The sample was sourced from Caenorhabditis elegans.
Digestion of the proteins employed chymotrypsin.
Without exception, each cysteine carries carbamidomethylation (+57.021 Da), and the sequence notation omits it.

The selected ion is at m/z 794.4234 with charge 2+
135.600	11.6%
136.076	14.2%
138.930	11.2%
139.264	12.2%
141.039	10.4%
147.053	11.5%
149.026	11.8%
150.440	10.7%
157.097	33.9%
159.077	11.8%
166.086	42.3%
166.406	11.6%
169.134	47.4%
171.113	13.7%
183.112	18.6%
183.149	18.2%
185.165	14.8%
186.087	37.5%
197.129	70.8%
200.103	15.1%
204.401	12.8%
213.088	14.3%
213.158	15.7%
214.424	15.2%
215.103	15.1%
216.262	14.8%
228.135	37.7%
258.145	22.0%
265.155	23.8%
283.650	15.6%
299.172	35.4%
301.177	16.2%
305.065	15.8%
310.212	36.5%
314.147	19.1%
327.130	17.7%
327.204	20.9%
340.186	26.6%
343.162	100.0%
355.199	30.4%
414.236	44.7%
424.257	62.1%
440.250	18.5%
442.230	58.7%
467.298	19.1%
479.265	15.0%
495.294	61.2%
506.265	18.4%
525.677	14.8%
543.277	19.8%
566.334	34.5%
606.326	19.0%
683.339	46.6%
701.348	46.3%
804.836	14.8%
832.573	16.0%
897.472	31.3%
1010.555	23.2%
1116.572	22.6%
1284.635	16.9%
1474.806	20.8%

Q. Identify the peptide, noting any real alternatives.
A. ADVGVTSAPVINAAGVF
Match probability: 99%

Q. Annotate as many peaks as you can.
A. a2 at 159.08, y1 at 166.09, AAG internal at 200.10, AGV internal at 228.14, a3 at 258.15, y2 at 265.16, INA internal at 299.17, PVI internal at 310.21, NAAG internal at 314.15, VIN internal at 327.20, b4 at 343.16, SAPV internal at 355.20, a5 at 414.24, PVIN internal at 424.26, b5 at 442.23, PVINA internal at 495.29, b6 at 543.28, PVINAA internal at 566.33, b8-18 at 683.34, b8 at 701.35, b10 at 897.47, b11 at 1010.56

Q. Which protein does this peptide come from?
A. Probable voltage-dependent anion-selective channel (vdac-1, Q21752), residues 128 to 144.